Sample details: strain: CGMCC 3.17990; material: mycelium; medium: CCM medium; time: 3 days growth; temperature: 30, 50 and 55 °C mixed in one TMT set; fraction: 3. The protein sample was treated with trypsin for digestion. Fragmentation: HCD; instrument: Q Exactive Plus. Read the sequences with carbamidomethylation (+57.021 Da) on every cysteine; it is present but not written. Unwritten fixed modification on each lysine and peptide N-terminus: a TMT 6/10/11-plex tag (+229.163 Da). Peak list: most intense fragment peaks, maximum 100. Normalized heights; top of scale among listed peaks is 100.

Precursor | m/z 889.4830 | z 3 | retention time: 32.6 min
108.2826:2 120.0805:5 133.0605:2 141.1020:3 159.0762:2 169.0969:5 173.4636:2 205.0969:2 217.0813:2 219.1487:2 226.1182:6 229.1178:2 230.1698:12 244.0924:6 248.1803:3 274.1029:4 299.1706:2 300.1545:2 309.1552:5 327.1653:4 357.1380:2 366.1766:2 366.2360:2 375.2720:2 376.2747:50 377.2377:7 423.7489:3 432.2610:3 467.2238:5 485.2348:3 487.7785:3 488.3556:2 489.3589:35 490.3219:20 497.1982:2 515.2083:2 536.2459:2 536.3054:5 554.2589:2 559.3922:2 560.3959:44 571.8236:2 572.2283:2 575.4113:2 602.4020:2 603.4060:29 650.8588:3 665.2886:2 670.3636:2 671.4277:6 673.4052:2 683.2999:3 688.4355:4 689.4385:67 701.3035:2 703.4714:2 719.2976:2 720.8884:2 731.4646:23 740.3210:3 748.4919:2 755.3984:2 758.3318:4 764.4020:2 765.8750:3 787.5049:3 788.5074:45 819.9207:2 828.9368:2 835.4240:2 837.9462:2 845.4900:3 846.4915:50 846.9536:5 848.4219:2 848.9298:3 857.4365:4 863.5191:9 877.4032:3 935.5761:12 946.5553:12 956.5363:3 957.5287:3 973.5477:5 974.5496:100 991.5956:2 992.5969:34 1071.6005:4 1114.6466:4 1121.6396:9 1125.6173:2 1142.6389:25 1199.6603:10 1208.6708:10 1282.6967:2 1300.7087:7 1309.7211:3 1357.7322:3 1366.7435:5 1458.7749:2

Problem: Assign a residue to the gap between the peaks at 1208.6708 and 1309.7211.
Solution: The gap equals 101.0503 and corresponds to threonine (T), which has a residue mass of 101.0477.

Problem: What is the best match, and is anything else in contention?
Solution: {"FLLQDQPAGTGTSEGFVEALK": 0.99}

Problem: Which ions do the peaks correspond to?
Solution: 120.0805 (imm(F)); 141.1020 (int. PA-CO); 159.0762 (int. GT); 169.0969 (int. PA); 205.0969 (int. GF); 217.0813 (int. SE); 226.1182 (int. QP); 229.1178 (int. VE); 230.1698 (tag ion); 244.0924 (int. QD); 274.1029 (int. SEG); 300.1545 (int. VEA); 327.1653 (int. PAGT); 376.2747 (y1); 377.2377 (b1); 485.2348 (int. LQDQ); 489.3589 (y2); 490.3219 (b2); 560.3959 (y3); 575.4113 (a3); 603.4060 (b3); 671.4277 (y4-H2O); 689.4385 (y4); 703.4714 (a4); 731.4646 (b4); 788.5074 (y5); 837.9462 (y15-H2O^2+); 846.4915 (b5); 846.9536 (y15^2+); 935.5761 (y6); 946.5553 (a6); 956.5363 (b6-H2O); 957.5287 (b6-NH3); 974.5496 (b6); 992.5969 (y7); 1071.6005 (b7); 1114.6466 (a8); 1121.6396 (y8); 1125.6173 (b8-NH3); 1142.6389 (b8); 1199.6603 (b9); 1208.6708 (y9); 1282.6967 (b10-H2O); 1300.7087 (b10); 1309.7211 (y10); 1357.7322 (b11); 1366.7435 (y11); 1458.7749 (b12)

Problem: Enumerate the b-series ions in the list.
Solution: b1, b2, b3, b4, b5, b6, b7, b8, b9, b10, b11 and b12.